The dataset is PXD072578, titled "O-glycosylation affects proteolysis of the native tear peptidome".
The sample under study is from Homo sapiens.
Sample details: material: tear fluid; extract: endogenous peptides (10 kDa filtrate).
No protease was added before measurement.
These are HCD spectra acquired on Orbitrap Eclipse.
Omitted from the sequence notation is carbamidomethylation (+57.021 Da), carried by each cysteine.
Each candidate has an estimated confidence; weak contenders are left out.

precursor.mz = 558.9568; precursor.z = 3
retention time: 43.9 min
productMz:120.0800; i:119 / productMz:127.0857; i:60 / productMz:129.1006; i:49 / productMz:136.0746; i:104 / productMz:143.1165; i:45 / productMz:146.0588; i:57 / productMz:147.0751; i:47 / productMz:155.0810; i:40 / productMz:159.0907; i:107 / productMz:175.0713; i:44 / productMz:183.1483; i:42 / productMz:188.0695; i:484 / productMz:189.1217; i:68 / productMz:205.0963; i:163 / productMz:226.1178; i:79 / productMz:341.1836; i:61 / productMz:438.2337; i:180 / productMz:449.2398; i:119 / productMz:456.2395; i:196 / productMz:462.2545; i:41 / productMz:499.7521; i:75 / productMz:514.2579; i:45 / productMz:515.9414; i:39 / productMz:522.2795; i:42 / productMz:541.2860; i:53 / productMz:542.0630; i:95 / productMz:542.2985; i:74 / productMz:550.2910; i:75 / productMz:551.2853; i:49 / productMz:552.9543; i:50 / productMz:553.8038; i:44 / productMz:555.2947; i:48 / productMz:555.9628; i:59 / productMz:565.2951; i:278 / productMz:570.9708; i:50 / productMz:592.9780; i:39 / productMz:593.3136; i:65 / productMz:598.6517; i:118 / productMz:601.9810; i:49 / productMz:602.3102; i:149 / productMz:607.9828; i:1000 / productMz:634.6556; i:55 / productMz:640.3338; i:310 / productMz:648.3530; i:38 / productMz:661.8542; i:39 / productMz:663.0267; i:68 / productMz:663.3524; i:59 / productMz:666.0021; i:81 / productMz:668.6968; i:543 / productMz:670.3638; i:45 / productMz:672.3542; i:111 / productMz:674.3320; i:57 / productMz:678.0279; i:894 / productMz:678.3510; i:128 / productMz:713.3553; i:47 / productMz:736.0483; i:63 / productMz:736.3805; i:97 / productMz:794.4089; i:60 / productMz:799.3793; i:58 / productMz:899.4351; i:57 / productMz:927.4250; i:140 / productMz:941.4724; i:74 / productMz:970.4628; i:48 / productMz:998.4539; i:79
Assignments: 127.0857 a2; 147.0751 y2; 155.0810 b2; 226.1178 y3-H2O; 341.1836 y4; 438.2337 y5; 552.9543 parent-H2O^3; 674.3320 b8; 899.4351 b10
What it could be:
  GPPPPGGNPQQPLPPPAG, fairly high, 90%
Monoisotopic mass: 1673.8526 Da; Matched intensity: 8%; Bonds covered: 6 of 17; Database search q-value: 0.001; From protein: Basic salivary proline-rich protein 3 (PRB3, Q04118); Residues: 310-327; Precursor neutral mass: 1673.849 Da